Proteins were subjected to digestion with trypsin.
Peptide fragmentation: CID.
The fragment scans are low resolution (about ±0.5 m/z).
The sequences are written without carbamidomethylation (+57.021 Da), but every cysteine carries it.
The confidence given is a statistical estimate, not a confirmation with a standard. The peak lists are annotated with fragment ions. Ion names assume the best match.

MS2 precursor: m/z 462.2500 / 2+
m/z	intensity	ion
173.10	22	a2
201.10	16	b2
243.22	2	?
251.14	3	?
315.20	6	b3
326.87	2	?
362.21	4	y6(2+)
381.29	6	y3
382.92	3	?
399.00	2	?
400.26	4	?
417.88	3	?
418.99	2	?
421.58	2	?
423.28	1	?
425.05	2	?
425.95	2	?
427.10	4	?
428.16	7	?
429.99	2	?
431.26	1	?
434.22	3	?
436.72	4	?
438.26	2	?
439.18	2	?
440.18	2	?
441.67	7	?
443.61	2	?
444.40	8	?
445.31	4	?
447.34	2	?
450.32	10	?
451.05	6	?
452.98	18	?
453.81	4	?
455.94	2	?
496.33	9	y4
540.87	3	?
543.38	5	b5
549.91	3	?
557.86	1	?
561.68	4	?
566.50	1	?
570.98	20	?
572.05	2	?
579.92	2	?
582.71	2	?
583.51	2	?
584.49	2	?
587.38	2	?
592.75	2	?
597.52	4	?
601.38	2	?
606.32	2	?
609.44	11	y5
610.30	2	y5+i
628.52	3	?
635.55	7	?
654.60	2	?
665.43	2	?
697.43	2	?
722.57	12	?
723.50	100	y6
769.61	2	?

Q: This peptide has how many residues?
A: Residues: 8.

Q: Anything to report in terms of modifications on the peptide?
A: Yes, the peptide is modified: a heavy SILAC label on K8.

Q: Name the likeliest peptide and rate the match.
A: SINIDPEK[Label:13C(6)15N(2)]
Estimated confidence: 99%
Next best: nothing close

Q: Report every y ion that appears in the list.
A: y3, y4, y5 and y6.